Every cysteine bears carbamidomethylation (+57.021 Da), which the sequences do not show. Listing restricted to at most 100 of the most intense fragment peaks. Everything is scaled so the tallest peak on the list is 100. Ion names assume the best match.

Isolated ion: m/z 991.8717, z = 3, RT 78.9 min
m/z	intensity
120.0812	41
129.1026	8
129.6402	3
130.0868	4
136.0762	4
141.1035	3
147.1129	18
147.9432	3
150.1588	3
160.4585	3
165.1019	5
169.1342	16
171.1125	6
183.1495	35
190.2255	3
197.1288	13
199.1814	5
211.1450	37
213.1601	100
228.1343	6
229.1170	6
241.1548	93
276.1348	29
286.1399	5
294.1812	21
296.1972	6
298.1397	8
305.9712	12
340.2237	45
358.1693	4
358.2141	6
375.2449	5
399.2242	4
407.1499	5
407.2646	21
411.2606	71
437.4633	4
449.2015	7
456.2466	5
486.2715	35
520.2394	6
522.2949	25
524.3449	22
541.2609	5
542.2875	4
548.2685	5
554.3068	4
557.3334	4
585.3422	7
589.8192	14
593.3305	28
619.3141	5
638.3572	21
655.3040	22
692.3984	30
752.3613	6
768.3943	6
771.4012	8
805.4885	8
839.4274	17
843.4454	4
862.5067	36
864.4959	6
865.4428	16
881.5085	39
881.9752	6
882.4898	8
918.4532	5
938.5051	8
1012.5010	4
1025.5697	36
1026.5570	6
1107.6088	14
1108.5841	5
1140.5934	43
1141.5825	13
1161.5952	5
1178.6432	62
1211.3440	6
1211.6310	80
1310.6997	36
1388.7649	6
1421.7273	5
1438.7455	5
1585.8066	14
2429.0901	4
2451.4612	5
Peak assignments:
y1 +K: 147.1129
y2 +F: 294.1812
y3 +L: 407.2646
y4 +D: 522.2949
y5 +A: 593.3305
y6 +V: 692.3984
y7 +I: 805.4885
y8 +G: 862.5067
y9 +Y: 1025.5697
y10 +D: 1140.5934
y11 +A: 1211.6310
y12 +V: 1310.6997
b2 +[Delta:H(2)C(2)]-TI: 241.1548
b3 +V: 340.2237
b4 +A: 411.2606
b5 +I: 524.3449
b8 +NKD: 881.5085
b10 +PE: 1107.6088
b10++: 554.3068
b11 +A: 1178.6432
b11++: 589.8192
b12++ +P: 638.3572
y1-H2O: 129.1026
y1-NH3: 130.0868
y13-NH3: 1421.7273
a2: 213.1601
VA internal: 171.1125
PI-CO internal: 183.1495
PI internal: 211.1450
IN internal: 228.1343
DL internal: 229.1170
FQ internal: 276.1348
VAD internal: 286.1399
PEA internal: 298.1397
NKD internal: 358.1693
PIF internal: 358.2141
IVAD internal: 399.2242
VADY internal: 449.2015
PIFQ internal: 486.2715
PIFQV internal: 585.3422
Imm-F: 120.0812
Imm-Y: 136.0762
Ranked matches:
- [Delta:H(2)C(2)]-TIVAINKDPEAPIFQVADYGIVADLFK | probable, 90%
Modified residues: an acetaldehyde adduct on the N-terminus
Error: +1.1 ppm
Matched intensity: 78%
Cleavages seen: 20 of 26
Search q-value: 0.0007
Protein: Electron transfer flavoprotein subunit alpha, mitochondrial (ETFA, P13804)
Organism: Homo sapiens
Measured neutral mass: 2972.593 Da

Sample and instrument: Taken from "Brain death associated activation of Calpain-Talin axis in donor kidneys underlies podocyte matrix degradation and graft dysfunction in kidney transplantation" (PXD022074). The sample analysed here came from Homo sapiens. Sample conditions: run type: fraction series; material: kidney cortex biopsy, pooled; fraction: gel slice 17. The proteins were cleaved with trypsin. The spectra were recorded on Q Exactive HF.